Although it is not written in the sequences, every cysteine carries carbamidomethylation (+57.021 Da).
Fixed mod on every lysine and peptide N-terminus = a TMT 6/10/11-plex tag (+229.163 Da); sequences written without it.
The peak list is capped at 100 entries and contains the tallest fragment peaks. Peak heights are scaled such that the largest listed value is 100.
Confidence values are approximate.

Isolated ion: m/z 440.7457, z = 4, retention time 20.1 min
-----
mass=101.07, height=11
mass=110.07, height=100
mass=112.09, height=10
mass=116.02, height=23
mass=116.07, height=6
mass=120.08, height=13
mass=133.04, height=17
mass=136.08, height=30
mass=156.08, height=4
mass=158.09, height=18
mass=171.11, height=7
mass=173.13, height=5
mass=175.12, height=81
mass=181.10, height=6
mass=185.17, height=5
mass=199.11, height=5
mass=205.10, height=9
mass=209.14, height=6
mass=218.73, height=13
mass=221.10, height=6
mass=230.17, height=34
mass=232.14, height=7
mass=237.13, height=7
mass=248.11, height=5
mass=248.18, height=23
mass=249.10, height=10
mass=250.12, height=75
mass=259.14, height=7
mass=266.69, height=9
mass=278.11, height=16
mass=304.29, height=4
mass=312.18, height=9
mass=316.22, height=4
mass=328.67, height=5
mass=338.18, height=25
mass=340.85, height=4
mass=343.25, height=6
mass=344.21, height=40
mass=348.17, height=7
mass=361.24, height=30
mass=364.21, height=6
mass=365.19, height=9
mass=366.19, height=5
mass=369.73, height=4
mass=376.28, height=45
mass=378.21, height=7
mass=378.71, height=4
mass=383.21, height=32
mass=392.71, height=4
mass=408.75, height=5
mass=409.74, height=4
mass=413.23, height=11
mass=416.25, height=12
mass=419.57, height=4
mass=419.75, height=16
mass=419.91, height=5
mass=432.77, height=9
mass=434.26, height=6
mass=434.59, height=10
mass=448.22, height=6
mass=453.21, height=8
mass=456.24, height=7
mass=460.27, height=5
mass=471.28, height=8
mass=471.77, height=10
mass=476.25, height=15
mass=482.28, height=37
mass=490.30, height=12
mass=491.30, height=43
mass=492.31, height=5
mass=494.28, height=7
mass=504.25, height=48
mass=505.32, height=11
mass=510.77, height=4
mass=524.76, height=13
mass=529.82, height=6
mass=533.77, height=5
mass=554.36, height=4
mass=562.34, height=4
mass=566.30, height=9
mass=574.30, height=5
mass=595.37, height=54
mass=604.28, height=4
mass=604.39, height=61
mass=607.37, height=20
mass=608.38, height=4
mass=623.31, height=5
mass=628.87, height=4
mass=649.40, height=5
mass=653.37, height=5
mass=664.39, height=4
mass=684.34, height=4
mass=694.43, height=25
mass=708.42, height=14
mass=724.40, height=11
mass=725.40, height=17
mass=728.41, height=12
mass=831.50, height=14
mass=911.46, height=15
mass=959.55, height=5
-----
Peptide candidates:
* NCPTVQHVLVAHR: very strong
Intensity explained: 44%
Bond coverage: 11 of 12
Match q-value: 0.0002
Source protein: Acetyl-coenzyme A synthetase (Acss1, D3ZZN3)
Position in protein: 234-246
Taxon: Rattus norvegicus
Neutral mass: 1758.954 Da
Identified fragments:
mz,ion
175.12,y(1)
312.18,y(2)
383.21,y(3)
482.28,y(4)
595.37,y(5)
694.43,y(6)
831.50,y(7)
416.25,y(7)^2
959.55,y(8)
529.82,y(9)^2
628.87,y(11)^2
344.21,b(1)
504.25,b(2)
533.77,b(7)^2
158.09,y(1)-NH3
366.19,y(3)-NH3
471.77,y(8)-NH3^2
684.34,b(4)-H2O
911.46,b(6)-H2O
524.76,b(7)-H2O^2
574.30,b(8)-H2O^2
316.22,a(1)
476.25,a(2)
365.19,int. VQH
101.07,Imm-Q
110.07,Imm-H
112.09,Imm-R-NH3
133.04,Imm-C(cam)
230.17,tag ion

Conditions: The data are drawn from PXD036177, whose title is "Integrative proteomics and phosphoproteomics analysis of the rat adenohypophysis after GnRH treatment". Biological source: Rattus norvegicus. Conditions of this sample: material: adenohypophysis; multiplexed conditions: negative control and GnRH (gonadorelin) treated. Proteolysis was carried out with trypsin. Spectra were recorded on Q Exactive HF using HCD fragmentation.